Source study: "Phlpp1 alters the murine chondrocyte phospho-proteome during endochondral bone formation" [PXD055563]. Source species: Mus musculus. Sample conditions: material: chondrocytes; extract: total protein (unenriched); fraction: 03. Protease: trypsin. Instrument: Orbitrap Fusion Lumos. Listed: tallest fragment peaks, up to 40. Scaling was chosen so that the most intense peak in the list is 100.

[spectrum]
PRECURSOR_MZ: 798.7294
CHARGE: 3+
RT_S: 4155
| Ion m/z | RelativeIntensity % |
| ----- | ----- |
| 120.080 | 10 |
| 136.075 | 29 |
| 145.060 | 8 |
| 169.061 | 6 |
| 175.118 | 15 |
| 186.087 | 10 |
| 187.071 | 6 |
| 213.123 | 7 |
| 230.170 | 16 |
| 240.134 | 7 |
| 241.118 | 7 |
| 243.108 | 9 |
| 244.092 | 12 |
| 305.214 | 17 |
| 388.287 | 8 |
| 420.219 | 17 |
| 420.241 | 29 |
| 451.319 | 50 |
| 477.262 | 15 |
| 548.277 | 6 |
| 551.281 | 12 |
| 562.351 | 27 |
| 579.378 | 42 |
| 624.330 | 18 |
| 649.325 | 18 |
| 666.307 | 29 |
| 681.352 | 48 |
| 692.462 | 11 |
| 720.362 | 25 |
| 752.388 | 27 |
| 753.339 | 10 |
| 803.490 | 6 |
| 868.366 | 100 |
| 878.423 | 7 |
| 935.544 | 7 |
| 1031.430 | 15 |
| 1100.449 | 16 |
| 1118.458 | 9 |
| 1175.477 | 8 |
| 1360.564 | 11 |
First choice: [+304.2071]-DMDSDYSGQGVDQLQK[+304.2071]
Chance of being right: 99%
Runners-up: none close
Molecular formula: C88[13C]14H162N22[15N]4O37S | Protein: Thymidylate synthase (Tyms, P07607) | Position in protein: 142-157 | Order not shown by the fragments: Q9-G10, D12-Q13
Peak annotations:
136.075  imm(Y)
145.060  internal SG
186.087  internal GQ
243.108  internal GQG
244.092  internal DQ
305.214  intact tag
420.241  b1
451.319  y1
551.281  b2
562.351  y2-NH3
579.378  y2
666.307  b3
692.462  y3
753.339  b4
803.490  y4-NH3
868.366  b5
935.544  y5
1031.430  b6
1100.449  b7-H2O
1118.458  b7
1175.477  b8
1360.564  b10